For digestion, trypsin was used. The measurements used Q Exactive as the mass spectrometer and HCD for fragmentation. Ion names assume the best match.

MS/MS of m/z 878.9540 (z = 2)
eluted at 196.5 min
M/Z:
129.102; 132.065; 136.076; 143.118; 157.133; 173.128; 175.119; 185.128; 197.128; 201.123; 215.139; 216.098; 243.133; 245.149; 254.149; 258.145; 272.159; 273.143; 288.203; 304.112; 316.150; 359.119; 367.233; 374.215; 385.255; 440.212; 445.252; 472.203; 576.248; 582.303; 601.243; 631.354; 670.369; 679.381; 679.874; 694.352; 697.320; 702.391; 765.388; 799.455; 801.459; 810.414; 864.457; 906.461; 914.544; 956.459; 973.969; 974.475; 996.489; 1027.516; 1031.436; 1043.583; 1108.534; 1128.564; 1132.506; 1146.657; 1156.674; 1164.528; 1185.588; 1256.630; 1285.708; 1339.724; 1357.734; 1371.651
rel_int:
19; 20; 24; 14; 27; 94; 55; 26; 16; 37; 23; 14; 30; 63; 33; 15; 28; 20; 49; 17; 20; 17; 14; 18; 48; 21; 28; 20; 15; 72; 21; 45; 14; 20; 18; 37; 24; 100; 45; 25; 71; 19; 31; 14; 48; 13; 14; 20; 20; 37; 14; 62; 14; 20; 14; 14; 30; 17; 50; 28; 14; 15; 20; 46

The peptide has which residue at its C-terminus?
Arginine, symbol R.

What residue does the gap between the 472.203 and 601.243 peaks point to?
The step is 129.040; glutamate (E) has residue mass 129.043 and matches it.

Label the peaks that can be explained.
mz,ion
175.119,y1+ +R
374.215,y3+ +AQ
445.252,y4+ +A
631.354,y6+ +SV
702.391,y7+ +A
801.459,y8+ +V
914.544,y9+ +L
1043.583,y10+ +E
1156.674,y11+ +L
1285.708,y12+ +E
243.133,b2+ +IE
472.203,b4+ +ND
601.243,b5+ +E
956.459,b8+ +LEL
215.139,a2+
258.145,internal-VAS
359.119,internal-END

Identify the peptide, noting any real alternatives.
IENDELELVASVAAQR 99%

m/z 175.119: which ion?
m/z 175.119 is assigned as y1+, that is, the last residue (R), charge 1+.